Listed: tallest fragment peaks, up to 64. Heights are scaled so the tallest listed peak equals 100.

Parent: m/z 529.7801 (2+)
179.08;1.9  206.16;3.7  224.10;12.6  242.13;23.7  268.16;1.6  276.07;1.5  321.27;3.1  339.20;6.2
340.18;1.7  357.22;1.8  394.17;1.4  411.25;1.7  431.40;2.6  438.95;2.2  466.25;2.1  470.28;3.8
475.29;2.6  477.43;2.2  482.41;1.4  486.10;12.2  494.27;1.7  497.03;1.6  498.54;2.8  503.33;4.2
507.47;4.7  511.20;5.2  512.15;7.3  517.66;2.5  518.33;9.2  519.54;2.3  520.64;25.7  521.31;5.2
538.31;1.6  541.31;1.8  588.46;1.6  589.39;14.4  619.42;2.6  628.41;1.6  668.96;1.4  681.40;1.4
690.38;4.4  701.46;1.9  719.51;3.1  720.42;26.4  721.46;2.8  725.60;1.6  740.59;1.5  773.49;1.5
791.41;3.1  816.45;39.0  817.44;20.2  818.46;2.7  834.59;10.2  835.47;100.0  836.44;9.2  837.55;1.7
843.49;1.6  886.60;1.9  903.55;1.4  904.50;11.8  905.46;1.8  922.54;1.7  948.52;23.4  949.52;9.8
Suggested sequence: SK(+8.01)DMASYLK(+8.01)
Probability: 99%
Alternative assignments: n/a
Modified residues: a heavy SILAC label on K2 and a heavy SILAC label on K9
Chemical formula: C33[13C]12H75N7[15N]4O15S
Calculated monoisotopic mass: 1057.5449 Da
Precursor error: +0.7 ppm
Intensity explained: 50%
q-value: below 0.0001
From protein: Bifunctional protein FolD (folD, A6QFS2)
Observed mass: 1057.546 Da
Identified fragments: y3 431.40, y4 518.33, y5 589.39, y6 720.42, y7 835.47, b2 224.10, b3 339.20, b4 470.28, b7 791.41, b8 904.50, b2-H2O 206.16, b3-H2O 321.27, prec-H2O++ 520.64, y6 isotope 721.46, y7 isotope 836.44, b8 isotope 905.46

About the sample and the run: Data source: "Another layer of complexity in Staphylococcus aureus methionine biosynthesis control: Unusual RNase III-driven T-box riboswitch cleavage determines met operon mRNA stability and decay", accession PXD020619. Sample from Staphylococcus aureus subsp. aureus str. Newman. For digestion, trypsin was used. Acquired with CID fragmentation. Fragment tolerance: 0.5 m/z.